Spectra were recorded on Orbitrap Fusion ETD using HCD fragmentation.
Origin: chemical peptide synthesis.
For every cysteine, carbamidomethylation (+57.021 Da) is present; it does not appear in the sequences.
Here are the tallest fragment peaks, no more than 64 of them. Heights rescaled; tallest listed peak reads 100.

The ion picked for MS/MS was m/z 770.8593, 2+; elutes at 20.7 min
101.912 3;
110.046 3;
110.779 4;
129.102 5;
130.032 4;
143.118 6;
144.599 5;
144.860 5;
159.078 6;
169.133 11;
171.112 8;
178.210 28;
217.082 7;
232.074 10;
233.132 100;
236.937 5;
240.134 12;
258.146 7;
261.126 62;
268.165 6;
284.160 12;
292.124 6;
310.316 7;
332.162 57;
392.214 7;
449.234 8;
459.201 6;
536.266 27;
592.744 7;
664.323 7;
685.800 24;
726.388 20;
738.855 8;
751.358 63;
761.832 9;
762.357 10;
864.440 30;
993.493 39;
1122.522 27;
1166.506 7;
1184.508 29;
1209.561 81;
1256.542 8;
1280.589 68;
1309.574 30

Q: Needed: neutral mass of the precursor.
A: Using (m/z − 1.00728) × 2, the mass is 1539.704 Da.

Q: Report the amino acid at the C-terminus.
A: Lysine, K.

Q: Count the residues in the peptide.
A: Its length is 15 residues.

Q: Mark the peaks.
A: 129.10: y1-H2O; 159.08: AS internal; 217.08: SE internal; 233.13: a2; 261.13: b2; 268.17: b3-CH4SO; 332.16: b3; 392.21: y4; 449.23: y5; 459.20: SEEL internal; 536.27: y6; 664.32: y7; 738.86: p-CH4SO^2+; 751.36: y8; 762.36: p-NH3^2+; 864.44: y9; 993.49: y10; 1122.52: y11; 1209.56: y12; 1280.59: y13

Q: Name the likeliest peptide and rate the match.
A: M[+15.9949]LASEELSQSGGSTK - 0.99